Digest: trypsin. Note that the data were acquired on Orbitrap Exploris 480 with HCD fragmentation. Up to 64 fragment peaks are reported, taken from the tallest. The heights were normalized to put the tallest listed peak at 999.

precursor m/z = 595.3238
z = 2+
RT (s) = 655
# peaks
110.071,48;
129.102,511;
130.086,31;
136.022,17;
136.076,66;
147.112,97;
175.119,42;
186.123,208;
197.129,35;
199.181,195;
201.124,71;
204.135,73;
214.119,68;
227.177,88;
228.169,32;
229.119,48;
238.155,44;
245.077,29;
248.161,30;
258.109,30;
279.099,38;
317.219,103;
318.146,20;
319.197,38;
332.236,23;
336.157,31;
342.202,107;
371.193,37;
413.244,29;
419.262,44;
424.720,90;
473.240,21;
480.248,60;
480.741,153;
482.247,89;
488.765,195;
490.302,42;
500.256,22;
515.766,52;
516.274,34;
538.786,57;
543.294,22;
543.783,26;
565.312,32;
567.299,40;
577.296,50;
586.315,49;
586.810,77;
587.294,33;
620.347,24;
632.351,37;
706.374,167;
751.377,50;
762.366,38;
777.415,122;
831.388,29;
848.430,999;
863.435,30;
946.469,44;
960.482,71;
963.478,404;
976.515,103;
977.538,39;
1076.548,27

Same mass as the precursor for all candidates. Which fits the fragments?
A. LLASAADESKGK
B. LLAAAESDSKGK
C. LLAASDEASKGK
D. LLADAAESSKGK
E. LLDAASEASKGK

Option E, LLDAASEASKGK. b and y ions matched in the spectrum: 8 for A, 8 for B, 9 for C, 11 for D and 14 for E.

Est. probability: 0.99
Assigned peaks: 129.10 [y1-H2O] | 130.09 [y1-NH3] | 147.11 [y1] | 186.12 [y2-H2O] | 199.18 [a2] | 204.14 [y2] | 227.18 [b2] | 258.11 [internal-DAA] | 342.20 [b3] | 371.19 [internal-LDAA] | 413.24 [b4] | 419.26 [y4] | 424.72 [y9^2] | 473.24 [y10-H2O^2] | 482.25 [y10^2] | 490.30 [y5] | 538.79 [y11^2] | 586.32 [precursor-H2O^2] | 586.81 [precursor-NH3^2] | 706.37 [y7] | 777.42 [y8] | 963.48 [y10] | 1076.55 [y11]